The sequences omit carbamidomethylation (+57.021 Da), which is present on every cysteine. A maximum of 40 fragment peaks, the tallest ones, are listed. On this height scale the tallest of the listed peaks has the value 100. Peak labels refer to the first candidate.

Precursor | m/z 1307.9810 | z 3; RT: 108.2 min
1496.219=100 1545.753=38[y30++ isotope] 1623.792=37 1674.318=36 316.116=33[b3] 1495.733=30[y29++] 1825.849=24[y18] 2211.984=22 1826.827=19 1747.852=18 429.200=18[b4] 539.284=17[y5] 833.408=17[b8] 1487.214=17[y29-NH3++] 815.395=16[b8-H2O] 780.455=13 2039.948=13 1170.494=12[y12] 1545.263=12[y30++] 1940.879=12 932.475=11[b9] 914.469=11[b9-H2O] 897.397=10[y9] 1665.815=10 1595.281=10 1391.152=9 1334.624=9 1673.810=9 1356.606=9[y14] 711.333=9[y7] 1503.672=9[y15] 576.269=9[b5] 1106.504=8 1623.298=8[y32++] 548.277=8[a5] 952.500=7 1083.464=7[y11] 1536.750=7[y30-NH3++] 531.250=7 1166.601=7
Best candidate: GEELFTGVVPILVELDGDVNGHKFSVSGEGEGDATYGK
Conf.: highly likely
Also possible: none close
Modified residues: none
Elemental formula: C173H265N43O61
Calculated mass: 3920.8956 Da
Error: +6.5 ppm
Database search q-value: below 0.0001
Order not fixed by the main ion series: G1-E3, G7-V8, P10-N20, G21-K23, S25-V26, G28-E29, G30-E31, G32-D33, A34-K38

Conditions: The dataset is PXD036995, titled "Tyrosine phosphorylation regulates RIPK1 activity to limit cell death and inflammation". Sample origin: Homo sapiens. Proteolysis was carried out with trypsin. The instrument was Orbitrap Fusion, and the fragmentation method was HCD.